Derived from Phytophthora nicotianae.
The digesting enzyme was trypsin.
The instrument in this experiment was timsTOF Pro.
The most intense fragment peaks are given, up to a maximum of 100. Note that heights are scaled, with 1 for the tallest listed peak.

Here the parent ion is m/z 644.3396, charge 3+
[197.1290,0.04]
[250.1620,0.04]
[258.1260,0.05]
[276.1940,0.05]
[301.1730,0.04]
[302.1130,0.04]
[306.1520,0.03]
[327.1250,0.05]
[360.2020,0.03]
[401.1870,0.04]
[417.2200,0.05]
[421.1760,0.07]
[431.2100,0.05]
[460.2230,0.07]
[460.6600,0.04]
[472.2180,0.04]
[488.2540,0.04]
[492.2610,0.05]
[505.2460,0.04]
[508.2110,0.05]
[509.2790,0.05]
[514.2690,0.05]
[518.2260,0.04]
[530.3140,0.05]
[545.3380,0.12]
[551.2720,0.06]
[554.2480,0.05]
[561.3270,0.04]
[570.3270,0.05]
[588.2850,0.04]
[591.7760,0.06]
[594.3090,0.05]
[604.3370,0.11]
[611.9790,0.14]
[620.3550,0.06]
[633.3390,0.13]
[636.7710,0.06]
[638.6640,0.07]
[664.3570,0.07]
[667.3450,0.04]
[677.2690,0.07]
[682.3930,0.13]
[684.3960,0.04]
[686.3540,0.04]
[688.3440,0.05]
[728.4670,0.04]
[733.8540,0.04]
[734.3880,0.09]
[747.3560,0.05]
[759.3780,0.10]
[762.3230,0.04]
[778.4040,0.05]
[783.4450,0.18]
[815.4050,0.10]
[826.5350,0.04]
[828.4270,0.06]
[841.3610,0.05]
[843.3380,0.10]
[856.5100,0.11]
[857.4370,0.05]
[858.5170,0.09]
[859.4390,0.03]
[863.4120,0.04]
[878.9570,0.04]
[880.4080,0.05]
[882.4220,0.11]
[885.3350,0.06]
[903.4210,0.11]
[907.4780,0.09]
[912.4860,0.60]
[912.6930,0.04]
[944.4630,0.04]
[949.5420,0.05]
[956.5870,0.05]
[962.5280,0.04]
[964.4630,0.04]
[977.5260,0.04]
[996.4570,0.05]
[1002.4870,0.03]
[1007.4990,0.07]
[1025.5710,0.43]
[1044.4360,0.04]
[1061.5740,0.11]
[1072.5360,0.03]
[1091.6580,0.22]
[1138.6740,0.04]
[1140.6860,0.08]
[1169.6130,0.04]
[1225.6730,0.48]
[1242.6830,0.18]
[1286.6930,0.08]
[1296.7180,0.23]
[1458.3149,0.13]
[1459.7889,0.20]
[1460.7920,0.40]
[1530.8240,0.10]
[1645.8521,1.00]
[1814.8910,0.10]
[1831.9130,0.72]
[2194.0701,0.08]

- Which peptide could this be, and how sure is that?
  #1 VWDAYASLLETHPLSTK - 0.99

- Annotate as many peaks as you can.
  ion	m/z
y5	545.3380
y6	682.3930
y7	783.4450
y8	912.4860
y9	1025.5710
y10	1138.6740
y11	1225.6730
y12	1296.7180
y13	1459.7889
y14	1530.8240
y15	1645.8521
y16	1831.9130
b3	401.1870
b4	472.2180
y10-NH3++	561.3270
y11-H2O++	604.3370
y16-NH3	1814.8910
y16-H2O++	907.4780
parent-NH3+++	638.6640
internal WD	302.1130
internal DAYA	421.1760